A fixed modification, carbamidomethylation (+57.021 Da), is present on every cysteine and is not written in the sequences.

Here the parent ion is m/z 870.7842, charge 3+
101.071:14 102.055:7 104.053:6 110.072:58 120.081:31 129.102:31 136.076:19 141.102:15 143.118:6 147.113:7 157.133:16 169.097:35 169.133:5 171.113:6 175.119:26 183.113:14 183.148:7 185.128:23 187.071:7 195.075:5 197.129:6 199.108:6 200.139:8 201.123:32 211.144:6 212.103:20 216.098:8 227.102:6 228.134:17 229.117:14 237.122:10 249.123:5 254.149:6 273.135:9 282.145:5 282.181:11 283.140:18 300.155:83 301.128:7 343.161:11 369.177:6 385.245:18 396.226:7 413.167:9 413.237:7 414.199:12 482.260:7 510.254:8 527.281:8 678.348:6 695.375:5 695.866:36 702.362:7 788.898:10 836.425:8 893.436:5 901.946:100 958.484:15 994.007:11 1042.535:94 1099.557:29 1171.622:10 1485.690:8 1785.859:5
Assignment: LADINPAIPEADMAPVRPVSYQSR (confidence 0.90)
Calculated mass: 2609.3272 Da | Error: +1.4 ppm | Share of listed intensity explained: 79% | Backbone bonds with an ion: 11 of 23 | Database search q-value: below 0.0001 | Source protein: Peptidase, S9A/B/C family, catalytic domain protein (L490_2918, A0ABR4RBN1) | Observed mass: 2609.331 Da | Order not fixed by the main ion series: L1-A2, P9-E10, A11-D12, M13-R17, P18-S23
Fragment ions: {"imm Q": 101.071, "imm E": 102.055, "imm M": 104.053, "imm Y": 136.076, "internal PA-CO": 141.102, "a2": 157.133, "internal PA": 169.097, "internal PV-CO": 169.133, "y1": 175.119, "internal IP-CO": 183.148, "b2": 185.128, "internal AD": 187.071, "internal PV": 197.129, "internal PE-CO": 199.108, "internal IN-CO": 200.139, "internal DI-CO": 201.123, "internal IP": 211.144, "internal NP": 212.103, "internal QS": 216.098, "internal PE": 227.102, "internal IN": 228.134, "internal DI": 229.117, "b3-H2O": 282.145, "internal PAI": 282.181, "internal NPA": 283.140, "b3": 300.155, "internal DIN": 343.161, "a4": 385.245, "internal INPA": 396.226, "internal PEAD": 413.167, "b4": 413.237, "internal ADIN": 414.199, "b5-NH3": 510.254, "b5": 527.281, "b7-NH3": 678.348, "b7": 695.375, "y12++": 695.866, "y14++": 788.898, "y7": 836.425, "y16-NH3++": 893.436, "y16++": 901.946, "y17++": 958.484, "y18++": 994.007, "y19++": 1042.535, "y20++": 1099.557, "y10-NH3": 1171.622, "y16-NH3": 1785.859}

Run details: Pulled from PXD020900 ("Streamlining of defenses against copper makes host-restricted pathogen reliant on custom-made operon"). The sample comes from Bordetella bronchiseptica. Conditions of this sample: material: cells; medium: Stainer-Scholte medium. Digestion enzyme: trypsin. Instrument = Q Exactive.